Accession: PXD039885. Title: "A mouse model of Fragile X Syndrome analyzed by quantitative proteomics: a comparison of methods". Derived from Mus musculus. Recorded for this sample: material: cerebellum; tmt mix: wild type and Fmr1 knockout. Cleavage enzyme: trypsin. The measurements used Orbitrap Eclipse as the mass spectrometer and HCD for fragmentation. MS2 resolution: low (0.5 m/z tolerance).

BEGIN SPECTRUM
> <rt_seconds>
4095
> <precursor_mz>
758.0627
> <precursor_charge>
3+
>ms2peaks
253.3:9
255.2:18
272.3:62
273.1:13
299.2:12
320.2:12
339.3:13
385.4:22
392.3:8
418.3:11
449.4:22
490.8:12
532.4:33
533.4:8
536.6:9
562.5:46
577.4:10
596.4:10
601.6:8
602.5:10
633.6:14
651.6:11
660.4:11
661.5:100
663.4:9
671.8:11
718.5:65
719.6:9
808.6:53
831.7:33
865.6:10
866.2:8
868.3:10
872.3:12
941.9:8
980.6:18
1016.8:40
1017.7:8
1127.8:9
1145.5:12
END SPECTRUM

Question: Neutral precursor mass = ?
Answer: Using (m/z − 1.00728) × 3, the mass is 2271.166 Da.

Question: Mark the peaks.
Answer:
  255.2 y2-NH3+
  272.3 y2+
  385.4 y3+
  449.4 b2+
  532.4 y4+
  533.4 y4+ isotope
  562.5 b3+
  661.5 b4+
  718.5 y5+
  719.6 y5+ isotope
  808.6 b5+
  831.7 y6+
  865.6 b6+
  980.6 b7+
  1016.8 y8+
  1017.7 y8+ isotope
  1127.8 b8+

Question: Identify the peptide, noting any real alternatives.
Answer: (tmtpro)-GSLVFGDM(ox)EGQIWFLPR, probability 0.99

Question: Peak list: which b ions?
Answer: b2, b3, b4, b5, b6, b7 and b8.